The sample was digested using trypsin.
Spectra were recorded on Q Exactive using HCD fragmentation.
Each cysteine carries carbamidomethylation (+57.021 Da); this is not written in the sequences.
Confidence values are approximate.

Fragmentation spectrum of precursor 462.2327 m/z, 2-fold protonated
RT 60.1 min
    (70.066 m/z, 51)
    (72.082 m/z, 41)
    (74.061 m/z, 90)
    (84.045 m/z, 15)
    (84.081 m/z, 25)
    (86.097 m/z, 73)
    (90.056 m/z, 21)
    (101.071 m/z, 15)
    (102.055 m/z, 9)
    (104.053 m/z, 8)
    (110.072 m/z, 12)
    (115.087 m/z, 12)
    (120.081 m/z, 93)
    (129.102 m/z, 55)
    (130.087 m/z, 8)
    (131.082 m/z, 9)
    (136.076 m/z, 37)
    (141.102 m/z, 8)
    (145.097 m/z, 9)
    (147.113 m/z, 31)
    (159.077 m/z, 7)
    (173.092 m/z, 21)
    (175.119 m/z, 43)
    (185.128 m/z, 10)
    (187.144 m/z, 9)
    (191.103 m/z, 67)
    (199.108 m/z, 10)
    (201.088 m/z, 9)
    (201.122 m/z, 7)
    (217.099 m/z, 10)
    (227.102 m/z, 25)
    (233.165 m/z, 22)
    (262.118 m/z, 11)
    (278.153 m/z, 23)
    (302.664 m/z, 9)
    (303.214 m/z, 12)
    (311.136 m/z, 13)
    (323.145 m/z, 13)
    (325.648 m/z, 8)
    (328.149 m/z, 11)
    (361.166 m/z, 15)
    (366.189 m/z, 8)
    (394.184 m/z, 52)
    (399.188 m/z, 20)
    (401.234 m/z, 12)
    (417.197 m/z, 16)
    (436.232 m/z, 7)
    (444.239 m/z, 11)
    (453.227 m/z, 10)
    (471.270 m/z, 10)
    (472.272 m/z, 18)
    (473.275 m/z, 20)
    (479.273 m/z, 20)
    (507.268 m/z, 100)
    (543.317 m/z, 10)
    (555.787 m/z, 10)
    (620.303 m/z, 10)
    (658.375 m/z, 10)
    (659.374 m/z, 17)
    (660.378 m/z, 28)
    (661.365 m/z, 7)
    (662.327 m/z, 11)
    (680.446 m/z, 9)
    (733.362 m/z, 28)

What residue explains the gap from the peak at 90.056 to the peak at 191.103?
A residue mass of 101.048, that of threonine (T), matches the observed gap of 101.047.

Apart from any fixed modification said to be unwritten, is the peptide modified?
Negative.

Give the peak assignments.
mz,ion
90.056,y1
191.103,y2
417.197,y4
323.145,b4
394.184,b5
507.268,b6
302.664,b7^2
733.362,b8
173.092,y2-H2O
399.188,y4-H2O
101.071,a2
366.189,a5
479.273,a6
453.227,parent-H2O^2
328.149,int(PET)
70.066,imm. P
74.061,imm. T
84.045,imm. E-H2O
86.097,imm. L/I
102.055,imm. E
110.072,imm. H

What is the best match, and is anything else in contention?
AGGHAIPETA
Confidence: confident

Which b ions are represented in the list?
b4, b5, b6, b7 and b8.

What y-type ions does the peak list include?
y1, y2 and y4.